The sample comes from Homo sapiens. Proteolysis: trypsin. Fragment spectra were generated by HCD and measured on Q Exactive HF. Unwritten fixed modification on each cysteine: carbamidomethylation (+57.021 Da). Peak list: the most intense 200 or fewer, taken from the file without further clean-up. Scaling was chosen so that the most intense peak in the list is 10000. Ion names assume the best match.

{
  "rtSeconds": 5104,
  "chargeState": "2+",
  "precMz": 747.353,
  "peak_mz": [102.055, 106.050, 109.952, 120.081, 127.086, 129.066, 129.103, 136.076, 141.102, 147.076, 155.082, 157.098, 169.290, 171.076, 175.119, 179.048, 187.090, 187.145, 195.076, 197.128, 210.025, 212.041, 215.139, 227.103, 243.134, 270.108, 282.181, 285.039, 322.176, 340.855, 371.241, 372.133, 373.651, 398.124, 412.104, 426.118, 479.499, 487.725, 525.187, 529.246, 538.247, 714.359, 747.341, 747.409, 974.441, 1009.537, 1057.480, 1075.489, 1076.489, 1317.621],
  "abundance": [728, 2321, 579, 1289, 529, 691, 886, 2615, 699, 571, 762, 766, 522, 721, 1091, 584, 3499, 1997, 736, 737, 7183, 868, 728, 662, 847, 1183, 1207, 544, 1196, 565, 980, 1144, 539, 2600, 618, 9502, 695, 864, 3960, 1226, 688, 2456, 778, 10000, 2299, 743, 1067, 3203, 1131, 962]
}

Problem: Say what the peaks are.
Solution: 106.050 = y1 +S | 215.139 = b2 +TI | 371.241 = b3 +R | 714.359 = b6 +PMD | 974.441 = b8 +ME | 487.725 = b8(2+) | 1075.489 = b9 +T | 538.247 = b9(2+) | 1317.621 = b11 +IE | 197.128 = b2-18 | 1057.480 = b9-18 | 529.246 = b9-18(2+) | 187.145 = a2 | 102.055 = immonium E | 1076.489 = b9+i

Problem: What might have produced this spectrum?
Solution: TIRPMDMETIEAS
Confidence: almost certain

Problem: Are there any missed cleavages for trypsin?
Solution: None present.